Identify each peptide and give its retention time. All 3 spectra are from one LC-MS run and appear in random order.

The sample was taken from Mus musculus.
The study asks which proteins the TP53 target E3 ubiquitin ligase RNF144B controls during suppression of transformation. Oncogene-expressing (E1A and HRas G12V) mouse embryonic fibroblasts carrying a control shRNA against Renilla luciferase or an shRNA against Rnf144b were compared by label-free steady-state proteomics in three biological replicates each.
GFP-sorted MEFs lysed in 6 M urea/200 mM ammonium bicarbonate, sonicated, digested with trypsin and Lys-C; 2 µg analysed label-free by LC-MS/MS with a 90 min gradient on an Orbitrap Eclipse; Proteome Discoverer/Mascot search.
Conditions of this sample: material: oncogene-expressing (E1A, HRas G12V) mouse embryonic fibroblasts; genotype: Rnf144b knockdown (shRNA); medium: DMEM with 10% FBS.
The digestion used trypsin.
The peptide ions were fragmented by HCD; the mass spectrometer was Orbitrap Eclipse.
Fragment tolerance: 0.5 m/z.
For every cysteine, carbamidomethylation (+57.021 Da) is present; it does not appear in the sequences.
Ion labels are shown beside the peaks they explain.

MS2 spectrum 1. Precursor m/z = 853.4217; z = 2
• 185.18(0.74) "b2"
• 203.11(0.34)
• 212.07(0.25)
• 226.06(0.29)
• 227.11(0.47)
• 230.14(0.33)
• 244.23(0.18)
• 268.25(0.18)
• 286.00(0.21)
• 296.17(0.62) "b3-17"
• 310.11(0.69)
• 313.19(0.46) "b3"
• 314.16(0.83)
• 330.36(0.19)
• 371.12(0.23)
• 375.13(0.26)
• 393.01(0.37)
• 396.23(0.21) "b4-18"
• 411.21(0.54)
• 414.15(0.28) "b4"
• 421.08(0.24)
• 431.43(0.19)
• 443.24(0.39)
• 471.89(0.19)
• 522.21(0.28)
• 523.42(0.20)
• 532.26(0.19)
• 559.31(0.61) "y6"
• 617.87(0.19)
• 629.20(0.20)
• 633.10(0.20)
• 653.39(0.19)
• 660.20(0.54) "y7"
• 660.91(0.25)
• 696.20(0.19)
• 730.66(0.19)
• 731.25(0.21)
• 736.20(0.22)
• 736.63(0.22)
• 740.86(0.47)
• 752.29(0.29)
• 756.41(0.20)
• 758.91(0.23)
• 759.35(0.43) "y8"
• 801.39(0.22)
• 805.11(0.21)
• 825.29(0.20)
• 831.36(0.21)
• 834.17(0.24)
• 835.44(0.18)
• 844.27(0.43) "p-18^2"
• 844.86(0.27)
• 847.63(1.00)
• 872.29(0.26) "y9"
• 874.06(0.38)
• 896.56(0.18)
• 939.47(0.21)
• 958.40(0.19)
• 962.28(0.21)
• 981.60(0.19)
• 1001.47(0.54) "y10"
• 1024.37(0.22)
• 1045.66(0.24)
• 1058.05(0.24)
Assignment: ALQTYQEIVTSHSAAS
Estimated probability: 0.99
Also possible: none found
RT: 54.2 min

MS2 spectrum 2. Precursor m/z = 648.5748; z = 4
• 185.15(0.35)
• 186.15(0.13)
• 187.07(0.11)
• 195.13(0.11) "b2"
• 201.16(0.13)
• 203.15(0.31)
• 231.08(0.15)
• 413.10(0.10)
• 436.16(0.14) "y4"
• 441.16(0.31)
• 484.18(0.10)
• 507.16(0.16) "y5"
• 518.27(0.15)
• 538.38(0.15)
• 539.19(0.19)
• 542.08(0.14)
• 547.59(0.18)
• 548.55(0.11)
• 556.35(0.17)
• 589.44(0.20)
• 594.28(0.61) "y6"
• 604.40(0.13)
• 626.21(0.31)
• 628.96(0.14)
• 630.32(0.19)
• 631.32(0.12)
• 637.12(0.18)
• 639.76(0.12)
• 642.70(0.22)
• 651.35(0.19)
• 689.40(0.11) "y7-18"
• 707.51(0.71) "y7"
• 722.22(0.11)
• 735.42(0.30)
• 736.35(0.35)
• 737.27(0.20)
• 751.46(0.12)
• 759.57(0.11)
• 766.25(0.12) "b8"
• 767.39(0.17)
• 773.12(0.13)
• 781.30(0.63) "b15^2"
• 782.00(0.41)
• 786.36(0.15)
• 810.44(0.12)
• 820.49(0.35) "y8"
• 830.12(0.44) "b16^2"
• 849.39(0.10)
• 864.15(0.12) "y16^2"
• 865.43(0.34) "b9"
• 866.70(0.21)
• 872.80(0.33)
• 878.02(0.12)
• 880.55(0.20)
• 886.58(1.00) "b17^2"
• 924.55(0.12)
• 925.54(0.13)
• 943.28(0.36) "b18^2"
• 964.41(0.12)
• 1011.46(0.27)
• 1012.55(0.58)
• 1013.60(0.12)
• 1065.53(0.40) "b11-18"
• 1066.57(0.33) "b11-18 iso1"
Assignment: GHAGSINEVAFHPDEPIILSASSDK
Estimated probability: 0.99
Also possible: none found
RT: 62.9 min

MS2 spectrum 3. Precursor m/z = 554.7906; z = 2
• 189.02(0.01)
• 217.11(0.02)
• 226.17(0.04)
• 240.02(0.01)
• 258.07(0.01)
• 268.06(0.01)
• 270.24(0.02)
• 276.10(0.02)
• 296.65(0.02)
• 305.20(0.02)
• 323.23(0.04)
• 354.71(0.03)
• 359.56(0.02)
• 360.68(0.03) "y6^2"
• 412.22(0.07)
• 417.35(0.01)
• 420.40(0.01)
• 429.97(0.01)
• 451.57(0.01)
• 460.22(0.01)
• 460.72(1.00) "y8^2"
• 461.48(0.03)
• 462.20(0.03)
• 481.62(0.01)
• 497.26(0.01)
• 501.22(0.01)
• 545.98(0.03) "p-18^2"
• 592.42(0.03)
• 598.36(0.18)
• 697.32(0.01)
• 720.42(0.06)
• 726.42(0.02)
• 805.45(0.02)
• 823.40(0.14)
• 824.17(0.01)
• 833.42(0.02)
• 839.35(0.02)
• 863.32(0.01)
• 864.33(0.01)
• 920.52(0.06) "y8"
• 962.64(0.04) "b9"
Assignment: MGSLLM(ox)ALEK
Estimated probability: 0.99
Also possible: none found
RT: 15.7 min